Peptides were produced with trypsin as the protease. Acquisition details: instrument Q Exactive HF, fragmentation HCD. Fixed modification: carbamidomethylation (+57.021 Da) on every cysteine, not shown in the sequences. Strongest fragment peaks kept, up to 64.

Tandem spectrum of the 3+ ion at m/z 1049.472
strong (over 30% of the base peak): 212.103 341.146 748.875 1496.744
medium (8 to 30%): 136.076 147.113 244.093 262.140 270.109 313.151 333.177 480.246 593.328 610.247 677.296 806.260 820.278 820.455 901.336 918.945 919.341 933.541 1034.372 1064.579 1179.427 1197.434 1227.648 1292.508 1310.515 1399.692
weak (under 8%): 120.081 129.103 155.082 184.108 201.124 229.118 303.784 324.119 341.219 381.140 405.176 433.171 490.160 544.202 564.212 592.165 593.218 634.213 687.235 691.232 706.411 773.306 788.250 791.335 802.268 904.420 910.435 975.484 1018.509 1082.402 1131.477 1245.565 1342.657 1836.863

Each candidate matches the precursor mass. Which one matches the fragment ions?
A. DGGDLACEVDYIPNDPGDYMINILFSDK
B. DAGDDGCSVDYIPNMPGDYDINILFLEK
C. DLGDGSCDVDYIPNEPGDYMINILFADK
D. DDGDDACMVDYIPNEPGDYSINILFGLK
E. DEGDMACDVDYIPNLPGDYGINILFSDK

DLGDGSCDVDYIPNEPGDYMINILFADK, listed as C. Matching the b and y ions to the spectrum gives 2 for A, 2 for B, 22 for C, 1 for D and 2 for E.

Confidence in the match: confident
Peaks accounted for: 341.146 (internal-PNE) | 1496.744 (y13) | 212.103 (internal-PN) | 748.875 (y13 2+) | 820.455 (y7) | 480.246 (y4) | 593.328 (y5) | 918.945 (y16 2+) | 333.177 (y3) | 1064.579 (y9) | 933.541 (y8) | 1197.434 (b11) | 270.109 (internal-PGD) | 262.140 (y2) | 136.076 (Y immonium) | 610.247 (internal-PNEPGD) | 1034.372 (b10) | 1227.648 (y10) | 1310.515 (b12) | 1292.508 (b12-H2O) | 147.113 (y1) | 919.341 (b9) | 901.336 (b9-H2O) | 1179.427 (b11-H2O) | 244.093 (internal-NE) | 820.278 (b8) | 1399.692 (y12) | 677.296 (internal-PGDYMI) | 201.124 (a2) | 910.435 (y16-NH3 2+) | 564.212 (internal-PGDYM) | 433.171 (internal-PGDY) | 706.411 (y6) | 229.118 (b2) | 184.108 (internal-PN-CO) | 1342.657 (y11) | 341.219 (internal-INI) | 129.103 (y1-H2O) | 975.484 (y17 2+) | 120.081 (F immonium) | 687.235 (b7-H2O) | 802.268 (b8-H2O) | 490.160 (internal-CDVD) | 155.082 (internal-PG)